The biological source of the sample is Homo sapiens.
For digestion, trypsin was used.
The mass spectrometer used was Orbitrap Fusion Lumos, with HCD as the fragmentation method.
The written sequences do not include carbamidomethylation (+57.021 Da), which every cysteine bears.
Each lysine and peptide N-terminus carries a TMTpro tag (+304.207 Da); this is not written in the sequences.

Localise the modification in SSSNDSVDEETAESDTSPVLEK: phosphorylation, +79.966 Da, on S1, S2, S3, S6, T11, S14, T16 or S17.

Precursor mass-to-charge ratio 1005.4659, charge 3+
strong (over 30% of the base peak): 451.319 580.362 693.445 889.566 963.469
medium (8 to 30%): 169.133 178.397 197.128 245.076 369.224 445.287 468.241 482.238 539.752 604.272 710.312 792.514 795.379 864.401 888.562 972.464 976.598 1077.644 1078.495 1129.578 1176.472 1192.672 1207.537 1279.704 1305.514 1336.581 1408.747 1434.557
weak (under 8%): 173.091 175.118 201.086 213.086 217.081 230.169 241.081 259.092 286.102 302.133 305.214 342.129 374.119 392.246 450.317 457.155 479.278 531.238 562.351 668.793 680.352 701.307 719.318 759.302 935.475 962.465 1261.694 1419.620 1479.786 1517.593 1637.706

Site assignment: S6 (SSSNDS(+79.97)VDEETAESDTSPVLEK). A modification at S6 accounts for b4 at 680.352 and b5 at 795.379, whereas one at S3 does not. Judged by b2 at 479.278, b4 at 680.352 and b5 at 795.379, the fit is to S6 and not to S2. Evidence: b1 at 392.246, b4 at 680.352 and b5 at 795.379. Fits S6. Does not fit S1.

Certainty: 99%
Assignments: internal-PV-CO (169.133); internal-TA (173.091); internal-PV (197.128); internal-AE (201.086); internal-ES (217.081); internal-EE-H2O (241.081); internal-DE (245.076); internal-EE (259.092); internal-ETA (302.133); cleaved tag (305.214); internal-DEE (374.119); b1 (392.246); y5 2+ (445.287); y1 (451.319); b2 (479.278); y2-H2O (562.351); y2 (580.362); b4 (680.352); y3 (693.445); y4 (792.514); b5 (795.379); b6-H3PO4 (864.401); y5 (889.566); b7-H3PO4 (963.469); y6 (976.598); y7 (1077.644); b8-H3PO4 (1078.495); b8 (1176.472); y8 (1192.672); b9-H3PO4 (1207.537); y9-H2O (1261.694); y9 (1279.704); b9 (1305.514); b10-H3PO4 (1336.581); y10 (1408.747); b10 (1434.557); y11 (1479.786); b11-H2O (1517.593); b13-H3PO4 (1637.706)